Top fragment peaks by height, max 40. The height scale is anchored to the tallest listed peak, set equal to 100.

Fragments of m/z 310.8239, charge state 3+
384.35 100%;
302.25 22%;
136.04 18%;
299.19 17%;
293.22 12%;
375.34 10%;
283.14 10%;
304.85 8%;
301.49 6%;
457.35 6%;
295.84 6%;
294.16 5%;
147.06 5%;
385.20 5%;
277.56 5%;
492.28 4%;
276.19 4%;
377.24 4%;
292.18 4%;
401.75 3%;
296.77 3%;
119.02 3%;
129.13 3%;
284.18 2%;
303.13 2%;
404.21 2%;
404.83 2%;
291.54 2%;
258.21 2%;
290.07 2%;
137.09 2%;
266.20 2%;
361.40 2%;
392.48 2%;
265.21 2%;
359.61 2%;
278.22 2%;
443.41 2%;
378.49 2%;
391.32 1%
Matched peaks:
y1: 147.06
y2: 276.19
y3: 377.24
y4: 492.28
y6++: 384.35
y1-H2O: 129.13
y6-H2O++: 375.34
b2-H2O: 293.22
a2: 283.14
immonium Y: 136.04
Best match: YFKDTEK (confident)
Calculated monoisotopic mass: 929.4494 Da | Precursor neutral mass: 929.450 Da | Residues the ladder does not order: F2-K3

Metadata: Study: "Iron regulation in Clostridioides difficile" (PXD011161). The sample was obtained from Clostridioides difficile 050-P50-2011. Recorded for this sample: material: cells (cytoplasmic proteome); genotype: wild type; treatment: low iron; dose: 0.2 µM iron; time: exponential growth phase; medium: Clostridium difficile minimal medium (CDMM). Proteins were proteolysed with trypsin. MS2 spectra: CID, acquired on LTQ Orbitrap Elite. Fragment masses are of low resolution, good to about 0.5 m/z.